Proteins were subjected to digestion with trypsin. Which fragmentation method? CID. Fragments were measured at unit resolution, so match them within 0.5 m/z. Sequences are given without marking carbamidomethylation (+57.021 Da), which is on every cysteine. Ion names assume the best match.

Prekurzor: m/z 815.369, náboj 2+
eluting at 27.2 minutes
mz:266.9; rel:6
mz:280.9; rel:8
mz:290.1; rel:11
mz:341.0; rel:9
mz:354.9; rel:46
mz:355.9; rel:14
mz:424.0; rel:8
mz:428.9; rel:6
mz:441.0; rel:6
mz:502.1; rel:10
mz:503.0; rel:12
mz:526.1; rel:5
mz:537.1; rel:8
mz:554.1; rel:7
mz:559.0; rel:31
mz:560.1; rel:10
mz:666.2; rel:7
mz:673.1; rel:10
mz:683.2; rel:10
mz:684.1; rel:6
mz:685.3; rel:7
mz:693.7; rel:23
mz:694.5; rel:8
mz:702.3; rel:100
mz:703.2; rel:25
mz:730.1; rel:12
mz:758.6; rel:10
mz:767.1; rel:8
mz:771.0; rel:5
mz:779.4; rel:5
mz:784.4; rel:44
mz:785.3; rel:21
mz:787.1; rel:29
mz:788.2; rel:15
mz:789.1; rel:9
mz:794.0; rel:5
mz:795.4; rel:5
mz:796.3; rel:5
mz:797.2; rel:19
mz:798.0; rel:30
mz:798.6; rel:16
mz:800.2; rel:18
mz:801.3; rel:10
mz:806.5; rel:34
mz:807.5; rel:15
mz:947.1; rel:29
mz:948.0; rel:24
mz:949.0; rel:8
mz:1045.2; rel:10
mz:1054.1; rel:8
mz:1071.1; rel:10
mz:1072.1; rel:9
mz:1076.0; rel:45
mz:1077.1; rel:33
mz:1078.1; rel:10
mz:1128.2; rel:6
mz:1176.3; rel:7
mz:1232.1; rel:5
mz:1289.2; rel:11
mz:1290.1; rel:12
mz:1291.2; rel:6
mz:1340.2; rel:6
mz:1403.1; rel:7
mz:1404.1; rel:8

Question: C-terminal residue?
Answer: Arginine (R)

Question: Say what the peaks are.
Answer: 290.1 y2 +DR, 502.1 y4 +PD, 559.0 y5 +G, 673.1 y6 +N, 730.1 y7 +G, 787.1 y8 +G, 947.1 y9 +C, 1076.0 y10 +E, 1289.2 y13 +GGV, 702.3 y14++ +N, 758.6 y15++ +I, 341.0 b3 +IIN, 554.1 b6 +GGV, 683.2 b7 +E, 1128.2 b12, 537.1 b6-NH3, 666.2 b7-NH3, 526.1 a6, 806.5 precursor-H2O++, 560.1 y5 isotope, 684.1 b7 isotope, 788.2 y8 isotope, 1077.1 y10 isotope

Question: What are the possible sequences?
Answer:
1. IINGGVECGGNGPDDR [confident]